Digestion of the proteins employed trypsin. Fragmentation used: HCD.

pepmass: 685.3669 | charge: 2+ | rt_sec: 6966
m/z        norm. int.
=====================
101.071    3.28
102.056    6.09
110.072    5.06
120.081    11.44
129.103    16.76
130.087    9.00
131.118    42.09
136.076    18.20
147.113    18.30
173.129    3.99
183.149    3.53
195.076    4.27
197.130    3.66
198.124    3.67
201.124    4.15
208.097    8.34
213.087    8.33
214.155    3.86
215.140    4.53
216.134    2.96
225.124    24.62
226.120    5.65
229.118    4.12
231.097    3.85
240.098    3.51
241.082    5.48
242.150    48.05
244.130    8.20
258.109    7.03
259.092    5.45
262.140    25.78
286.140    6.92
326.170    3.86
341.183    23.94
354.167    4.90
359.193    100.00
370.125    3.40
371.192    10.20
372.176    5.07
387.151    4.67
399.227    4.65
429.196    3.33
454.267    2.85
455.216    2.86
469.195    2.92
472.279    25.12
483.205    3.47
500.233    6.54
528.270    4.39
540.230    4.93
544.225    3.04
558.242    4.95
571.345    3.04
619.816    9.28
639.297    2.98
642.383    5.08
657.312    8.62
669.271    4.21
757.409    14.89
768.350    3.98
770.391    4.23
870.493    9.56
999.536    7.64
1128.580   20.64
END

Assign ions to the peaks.
101.071 imm(Q) | 102.056 imm(E) | 129.103 y1-18 | 130.087 y1-17 | 147.113 y1 | 201.124 int(ID-28) | 213.087 int(PN[Deamidated]) | 214.155 a2 | 225.124 b2-17 | 229.118 int(ID) | 231.097 int(EE-28) | 240.098 int(QE-18) | 241.082 int(EE-18) | 242.150 b2 | 244.130 y2-18 | 258.109 int(QE) | 259.092 int(EE) | 262.140 y2 | 286.140 int(DAV) | 326.170 int(LPN[Deamidated]) | 341.183 y3-18 | 354.167 b3-17 | 359.193 y3 | 371.192 b3 | 372.176 int(EEI) | 387.151 int(QEE) | 399.227 int(IDAV) | 429.196 int(EIDA) | 454.267 y4-18 | 472.279 y4 | 483.205 b4-17 | 500.233 b4 | 571.345 y5 | 619.816 y11-18^2+ | 642.383 y6 | 757.409 y7 | 870.493 y8 | 999.536 y9 | 1128.580 y10

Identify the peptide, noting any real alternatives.
* LQEEIDAVLPN[Deamidated]K | 99%

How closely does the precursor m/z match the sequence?
A theoretical m/z of 685.3641 puts the error at +4.1 ppm.

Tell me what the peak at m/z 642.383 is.
m/z 642.383 corresponds to y6, i.e. the last 6 residues (AVLPNK), charge 1+.

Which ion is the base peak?
m/z 359.193 = y3; the last 3 residues (PNK), charge 1+.